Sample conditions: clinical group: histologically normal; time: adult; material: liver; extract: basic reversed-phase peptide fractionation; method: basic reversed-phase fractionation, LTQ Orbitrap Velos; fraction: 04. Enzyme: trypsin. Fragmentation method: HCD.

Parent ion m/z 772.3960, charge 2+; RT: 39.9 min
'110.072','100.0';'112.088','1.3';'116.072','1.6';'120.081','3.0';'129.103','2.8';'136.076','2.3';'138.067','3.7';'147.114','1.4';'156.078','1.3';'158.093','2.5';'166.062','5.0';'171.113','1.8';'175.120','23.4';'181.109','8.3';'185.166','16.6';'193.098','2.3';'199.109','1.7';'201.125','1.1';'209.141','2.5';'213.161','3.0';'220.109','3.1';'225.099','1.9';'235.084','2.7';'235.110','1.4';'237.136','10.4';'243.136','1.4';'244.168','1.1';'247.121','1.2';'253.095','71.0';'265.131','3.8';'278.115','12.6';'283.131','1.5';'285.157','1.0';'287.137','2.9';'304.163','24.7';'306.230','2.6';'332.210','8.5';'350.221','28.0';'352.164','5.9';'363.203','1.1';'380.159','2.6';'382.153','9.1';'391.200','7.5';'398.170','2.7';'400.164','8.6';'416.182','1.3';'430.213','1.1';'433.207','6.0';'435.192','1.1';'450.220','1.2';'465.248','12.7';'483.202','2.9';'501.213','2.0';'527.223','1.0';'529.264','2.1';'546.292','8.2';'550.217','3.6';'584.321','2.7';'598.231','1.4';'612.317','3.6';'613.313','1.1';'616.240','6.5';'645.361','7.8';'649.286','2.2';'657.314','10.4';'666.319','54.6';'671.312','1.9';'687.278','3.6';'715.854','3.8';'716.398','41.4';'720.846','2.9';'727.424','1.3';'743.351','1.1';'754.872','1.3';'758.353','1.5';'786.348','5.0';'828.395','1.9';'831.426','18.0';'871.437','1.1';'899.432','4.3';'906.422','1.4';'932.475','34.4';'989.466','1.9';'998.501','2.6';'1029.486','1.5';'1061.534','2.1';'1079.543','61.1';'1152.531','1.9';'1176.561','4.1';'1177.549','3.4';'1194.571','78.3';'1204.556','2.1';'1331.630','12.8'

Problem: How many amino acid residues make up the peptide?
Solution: Number of residues: 13.

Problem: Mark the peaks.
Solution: 175.120 y1 +R, 304.163 y2 +E, 433.207 y3 +Q(deam), 546.292 y4 +I, 645.361 y5 +V, 716.398 y6 +A, 831.426 y7 +D, 932.475 y8 +T, 1079.543 y9 +F, 1194.571 y10 +D, 1331.630 y11 +H, 666.319 y11^2, 715.854 y12^2 +V, 213.161 b2 +LV, 350.221 b3 +H, 465.248 b4 +D, 612.317 b5 +F, 828.395 b7 +TD, 899.432 b8 +A, 450.220 b8^2, 998.501 b9 +V, 158.093 y1-17, 287.137 y2-17, 416.182 y3-17, 529.264 y4-17, 1061.534 y9-18, 1176.561 y10-18, 1177.549 y10-17, 657.314 y11-18^2, 332.210 b3-18, 185.166 a2, 584.321 a5, 871.437 a8, 171.113 int. AV, 209.141 int. VH-28, 225.099 int. HD-28, 237.136 int. VH, 243.136 int. IQ(deam), 253.095 int. HD, 352.164 int. VHD, 400.164 int. HDF, 435.192 int. FTDA, 501.213 int. HDFT, 110.072 imm H, 112.088 imm R-17, 120.081 imm F

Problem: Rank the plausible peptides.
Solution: LVHDFTDAVIQ(deam)ER [99%]

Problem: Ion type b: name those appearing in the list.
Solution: b2, b3, b4, b5, b7, b8 and b9.

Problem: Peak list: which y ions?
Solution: y1, y2, y3, y4, y5, y6, y7, y8, y9, y10, y11 and y12.